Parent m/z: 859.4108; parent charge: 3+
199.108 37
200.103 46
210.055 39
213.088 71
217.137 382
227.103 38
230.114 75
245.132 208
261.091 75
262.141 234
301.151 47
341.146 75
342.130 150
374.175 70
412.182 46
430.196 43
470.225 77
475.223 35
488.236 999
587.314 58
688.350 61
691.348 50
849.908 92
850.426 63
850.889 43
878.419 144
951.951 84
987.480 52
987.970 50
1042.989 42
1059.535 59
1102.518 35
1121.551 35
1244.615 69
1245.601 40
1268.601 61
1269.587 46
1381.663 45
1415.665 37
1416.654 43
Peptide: LMETQAFGPGYHGQGGTGVTVPEDK (confidence 99%)
Modifications: none | Elemental formula: C112H170N30O38S | Monoisotopic mass: 2575.2013 Da | Explained intensity: 83% | Bond coverage: 13 of 24 | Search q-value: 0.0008 | Stretches of unproven order: L1-M2, F7-G8, P9-Y11, G13-Q14, G15-V19, P22-E23, D24-K25
What each peak is:
262.141  y2
488.236  y4
587.314  y5
688.350  y6
1059.535  y11
1244.615  y13
1381.663  y14
691.348  y14^2+
849.908  y17^2+
951.951  y19^2+
987.480  y20^2+
245.132  b2
374.175  b3
475.223  b4
878.419  b8
470.225  y4-H2O
1042.989  y21-NH3^2+
217.137  a2
199.108  int(PE-CO)
200.103  int(QA)
227.103  int(PE)
230.114  int(TQ)
261.091  int(ME)
301.151  int(TQA)
342.130  int(PED)
430.196  int(ETQA)

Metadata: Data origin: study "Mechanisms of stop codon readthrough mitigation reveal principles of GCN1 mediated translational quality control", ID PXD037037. The study's record names Caenorhabditis elegans and Homo sapiens. Proteolysis: trypsin. Setup: Q Exactive HF, HCD.